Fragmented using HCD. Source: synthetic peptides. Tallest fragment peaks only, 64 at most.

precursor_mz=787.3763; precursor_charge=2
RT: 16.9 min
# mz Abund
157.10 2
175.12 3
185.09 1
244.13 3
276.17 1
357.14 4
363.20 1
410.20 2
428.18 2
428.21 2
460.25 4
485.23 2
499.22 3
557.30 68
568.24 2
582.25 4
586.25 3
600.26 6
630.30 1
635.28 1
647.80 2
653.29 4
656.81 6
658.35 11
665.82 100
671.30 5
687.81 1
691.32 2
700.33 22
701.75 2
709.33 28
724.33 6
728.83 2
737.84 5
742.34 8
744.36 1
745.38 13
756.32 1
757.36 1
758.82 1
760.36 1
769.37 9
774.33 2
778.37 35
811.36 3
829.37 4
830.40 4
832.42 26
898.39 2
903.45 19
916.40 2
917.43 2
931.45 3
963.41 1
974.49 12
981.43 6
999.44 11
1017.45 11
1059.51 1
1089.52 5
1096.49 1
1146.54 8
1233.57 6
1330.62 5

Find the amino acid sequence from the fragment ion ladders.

Neutral precursor mass: 1572.738 Da, from m/z 787.3763 at charge 2+.

The y ions, taken from the C-terminus, build up from water plus a proton (19.018):
y1 175.12: +156.10 = R
y2 276.17: +101.05 = T
y3 363.20: +87.03 = S
y4 460.25: +97.05 = P
y5 557.30: +97.05 = P
y6 658.35: +101.05 = T
y7 745.38: +87.03 = S
y8 832.42: +87.04 = S
y9 903.45: +71.03 = A
y10 974.49: +71.04 = A
y11 1089.52: +115.03 = D
y12 1146.54: +57.02 = G
y13 1233.57: +87.03 = S
y14 1330.62: +97.05 = P
The gap from the last y ion to the whole peptide (MH+) is 243.13, which corresponds to a gap (could be D + K, or R + S, in either order)

b ions read from the N-terminal end; the starting point is a proton (1.007):
b(n) 157.10: +156.09 = a gap (could be R, or G + V, in either order)
b(n) 244.13: +87.03 = S
b(n) 428.21: +184.08 = a gap (could be P + S, in either order)
b(n) 485.23: +57.02 = G
b(n) 600.26: +115.03 = D
b(n) 671.30: +71.04 = A
b(n) 742.34: +71.04 = A
b(n) 829.37: +87.03 = S
b(n) 916.40: +87.03 = S
b(n) 1017.45: +101.05 = T

What the steps support is [gap 156.09]SPSGDAASSTPPSTR; they leave the rest open.

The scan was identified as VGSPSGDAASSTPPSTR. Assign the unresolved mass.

156.09 Da is VG, whose residues add up to 156.090.
Total: 1572.738 Da calculated, 1572.738 Da from the precursor.

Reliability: very high, 99%
Peak annotations: 157.10 = b2 | 175.12 = y1 | 185.09 = SP internal | 244.13 = b3 | 276.17 = y2 | 357.14 = PSGD internal | 363.20 = y3 | 410.20 = b5-H2O | 428.18 = PSGDA internal | 428.21 = b5 | 460.25 = y4 | 485.23 = b6 | 499.22 = PSGDAA internal | 557.30 = y5 | 582.25 = b7-H2O | 600.26 = b7 | 653.29 = b8-H2O | 656.81 = y14-H2O²⁺ | 658.35 = y6 | 665.82 = y14²⁺ | 671.30 = b8 | 700.33 = y15-H2O²⁺ | 709.33 = y15²⁺ | 724.33 = b9-H2O | 728.83 = y16-H2O²⁺ | 737.84 = y16²⁺ | 742.34 = b9 | 745.38 = y7 | 778.37 = p-H2O²⁺ | 811.36 = b10-H2O | 829.37 = b10 | 832.42 = y8 | 898.39 = b11-H2O | 903.45 = y9 | 916.40 = b11 | 974.49 = y10 | 999.44 = b12-H2O | 1017.45 = b12 | 1089.52 = y11 | 1096.49 = b13-H2O | 1146.54 = y12 | 1233.57 = y13 | 1330.62 = y14